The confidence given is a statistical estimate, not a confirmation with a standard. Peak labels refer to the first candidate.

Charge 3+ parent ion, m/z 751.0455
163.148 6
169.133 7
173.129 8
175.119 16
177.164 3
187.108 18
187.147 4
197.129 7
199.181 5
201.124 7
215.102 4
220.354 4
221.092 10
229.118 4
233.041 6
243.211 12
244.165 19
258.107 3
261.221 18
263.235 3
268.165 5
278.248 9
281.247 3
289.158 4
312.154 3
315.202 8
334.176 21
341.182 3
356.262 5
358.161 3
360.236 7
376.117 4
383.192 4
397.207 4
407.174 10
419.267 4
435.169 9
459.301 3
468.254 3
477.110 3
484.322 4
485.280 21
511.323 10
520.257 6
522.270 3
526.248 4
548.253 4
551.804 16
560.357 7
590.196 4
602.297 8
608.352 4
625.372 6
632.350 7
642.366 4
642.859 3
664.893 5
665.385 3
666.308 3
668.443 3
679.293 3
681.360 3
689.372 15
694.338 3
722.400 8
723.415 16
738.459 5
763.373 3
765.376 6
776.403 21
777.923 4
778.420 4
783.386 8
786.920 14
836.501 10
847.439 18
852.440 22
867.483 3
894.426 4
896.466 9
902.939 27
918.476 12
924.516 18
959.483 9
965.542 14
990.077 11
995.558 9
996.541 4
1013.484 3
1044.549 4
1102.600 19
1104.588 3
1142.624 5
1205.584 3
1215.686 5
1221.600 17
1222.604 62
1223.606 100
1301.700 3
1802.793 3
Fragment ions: 175.119 (y(1)); 360.236 (y(3)); 459.301 (y(4)); 560.357 (y(5)); 723.415 (y(6)); 836.501 (y(7)); 965.542 (y(8)); 1102.600 (y(9)); 551.804 (y(9)++); 1215.686 (y(10)); 608.352 (y(10)++); 664.893 (y(11)++); 722.400 (y(12)++); 777.923 (y(13)++); 902.939 (y(15)++); 959.483 (y(16)++); 221.092 (b(2)); 334.176 (b(3)); 894.426 (y(15)-NH3++); 679.293 (b(6)-H2O); 477.110 (internal CM[+15.9949]E[-18.0106]D); 778.420 (y(13)++ 13C)
Best candidate: YGIICM[+15.9949]E[-18.0106]DLIHEIYTVGKR (prob. 0.80)
Observed mass: 2250.115 Da

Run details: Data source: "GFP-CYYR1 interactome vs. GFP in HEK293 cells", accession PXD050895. Sample organism: Homo sapiens. Sample details: strain: HEK293; material: cell lysate; extract: GFP-Trap affinity pull-down. The enzyme used for digestion was trypsin. Tandem mass spectra were obtained on Q Exactive HF-X by means of HCD fragmentation.